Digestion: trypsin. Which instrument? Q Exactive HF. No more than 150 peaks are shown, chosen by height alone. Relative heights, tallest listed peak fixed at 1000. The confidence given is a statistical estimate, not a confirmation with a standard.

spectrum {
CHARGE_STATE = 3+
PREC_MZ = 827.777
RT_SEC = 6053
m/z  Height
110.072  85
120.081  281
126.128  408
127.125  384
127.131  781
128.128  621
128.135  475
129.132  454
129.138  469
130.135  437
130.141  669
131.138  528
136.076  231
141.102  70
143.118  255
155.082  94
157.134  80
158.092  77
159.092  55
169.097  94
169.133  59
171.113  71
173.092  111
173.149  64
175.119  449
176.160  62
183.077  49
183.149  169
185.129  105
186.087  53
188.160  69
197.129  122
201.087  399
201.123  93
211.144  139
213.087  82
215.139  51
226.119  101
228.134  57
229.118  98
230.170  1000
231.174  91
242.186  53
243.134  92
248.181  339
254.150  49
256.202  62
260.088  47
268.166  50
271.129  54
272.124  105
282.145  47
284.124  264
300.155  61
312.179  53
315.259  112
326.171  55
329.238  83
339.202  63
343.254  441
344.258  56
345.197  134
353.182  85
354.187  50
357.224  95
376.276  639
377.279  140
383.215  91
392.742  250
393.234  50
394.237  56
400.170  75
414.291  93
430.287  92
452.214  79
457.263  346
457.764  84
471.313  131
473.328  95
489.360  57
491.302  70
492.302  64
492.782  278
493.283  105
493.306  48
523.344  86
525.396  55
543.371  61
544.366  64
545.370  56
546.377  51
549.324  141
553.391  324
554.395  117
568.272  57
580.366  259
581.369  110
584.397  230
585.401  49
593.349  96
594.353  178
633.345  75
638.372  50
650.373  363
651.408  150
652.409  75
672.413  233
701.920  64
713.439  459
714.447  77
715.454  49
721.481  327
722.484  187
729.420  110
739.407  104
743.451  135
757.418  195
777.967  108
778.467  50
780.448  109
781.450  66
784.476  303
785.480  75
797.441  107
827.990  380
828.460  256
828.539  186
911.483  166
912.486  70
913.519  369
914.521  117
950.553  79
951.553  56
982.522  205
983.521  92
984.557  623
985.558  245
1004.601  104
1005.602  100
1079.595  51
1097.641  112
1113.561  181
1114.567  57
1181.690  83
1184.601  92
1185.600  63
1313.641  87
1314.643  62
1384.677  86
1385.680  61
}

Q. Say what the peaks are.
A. 230.170 [intact tag], 127.131 [tag reporter], 130.141 [tag reporter], 984.557 [b8], 128.128 [tag reporter], 131.138 [tag reporter], 128.135 [tag reporter], 129.138 [tag reporter], 713.439 [b5], 129.132 [tag reporter], 175.119 [y1], 343.254 [b1], 130.135 [tag reporter], 126.128 [tag reporter], 127.125 [tag reporter], 913.519 [b7], 650.373 [y6], 784.476 [b6], 120.081 [Imm-F], 985.558 [b8 M+1], 584.397 [b4], 982.522 [y9], 1113.561 [y10], 911.483 [y8], 471.313 [b3], 914.521 [b7 M+1], 1097.641 [b9], 315.259 [a1], 797.441 [y7], 272.124 [AEA internal], 414.291 [b2], 1184.601 [y11], 983.521 [y9 M+1], 231.174 [intact tag M+1], 383.215 [y3], 1313.641 [y12], 1384.677 [y13], 110.072 [Imm-H], 714.447 [b5 M+1], 158.092 [y1-NH3], 633.345 [y6-NH3], 785.480 [b6 M+1], 912.486 [y8 M+1], 1185.600 [y11 M+1], 339.202 [PGIA internal], 1314.643 [y12 M+1], 1385.680 [y13 M+1], 300.155 [GIE internal], 1114.567 [y10 M+1], 344.258 [b1 M+1], 312.179 [y2], 268.166 [PGI internal], 585.401 [b4 M+1], 715.454 [b5 M+2], 282.145 [GIE-H2O internal]

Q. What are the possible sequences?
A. [TMT6plex]-LAGIEAEAIAEAMANFPGIAHR (very strong)